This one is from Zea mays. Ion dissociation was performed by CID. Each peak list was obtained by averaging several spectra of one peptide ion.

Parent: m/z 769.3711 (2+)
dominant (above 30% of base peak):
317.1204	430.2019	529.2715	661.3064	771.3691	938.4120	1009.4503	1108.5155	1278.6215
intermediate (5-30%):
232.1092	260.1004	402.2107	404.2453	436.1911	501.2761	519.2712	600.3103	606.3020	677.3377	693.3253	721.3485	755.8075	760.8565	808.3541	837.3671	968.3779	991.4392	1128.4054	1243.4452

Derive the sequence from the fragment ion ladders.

The precursor ion at m/z 769.3711 carries charge 2+, so its neutral mass is 1536.728 Da.

Starting from water plus a proton (19.018), the y series reads from the C-terminus:
y ion 404.2453: +385.2275 = a gap, not read here
y ion 519.2712: +115.0259 = possibly D
y ion 606.3020: +87.0308 = S
y ion 677.3377: +71.0357 = A
y ion 837.3671: +160.0294 = perhaps C + G (order unknown)
y ion 938.4120: +101.0449 = T
y ion 1009.4503: +71.0383 = A
y ion 1108.5155: +99.0652 = V
y ion 1278.6215: +170.1060 = perhaps A + V, or G + L/I (order unknown)
Step from the last y ion to MH+: 259.11 = perhaps C + R, or M + Q (order unknown)

With a proton (1.007) as the starting point, the b ladder from the N-terminus reads:
b2 260.1004: +259.0931 = perhaps C + R, or M + Q (order unknown)
b3 317.1204: +57.0200 = G
b4 430.2019: +113.0815 = L/I
b5 529.2715: +99.0696 = V
b6 600.3103: +71.0388 = A

Sequence with mass gaps: {259.0931}GLVAT{160.0294}AS{115.0259}{385.2275}. Leu and Ile weigh the same, so both are written L.

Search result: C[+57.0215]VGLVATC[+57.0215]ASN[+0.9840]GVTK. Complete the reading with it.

- C[+57.0215]V: calculated 259.099, observed 259.0931
- C[+57.0215]: calculated 160.031, observed 160.0294
- N[+0.9840]: calculated 115.027, observed 115.0259
- GVTK: calculated 385.233, observed 385.2275
Calculated mass 1536.728 Da; observed 1536.728 Da.

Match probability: 99%
Interpreted peaks: 1009.45 is y10 | 1108.52 is y11 | 938.41 is y9 | 430.20 is b4 | 529.27 is b5 | 317.12 is b3 | 1278.62 is y13 | 402.21 is a4 | 837.37 is y8 | 677.34 is y7 | 600.31 is b6 | 606.30 is y6 | 501.28 is a5 | 260.10 is b2 | 519.27 is y5 | 232.11 is a2 | 404.25 is y4 | 991.44 is y10-H2O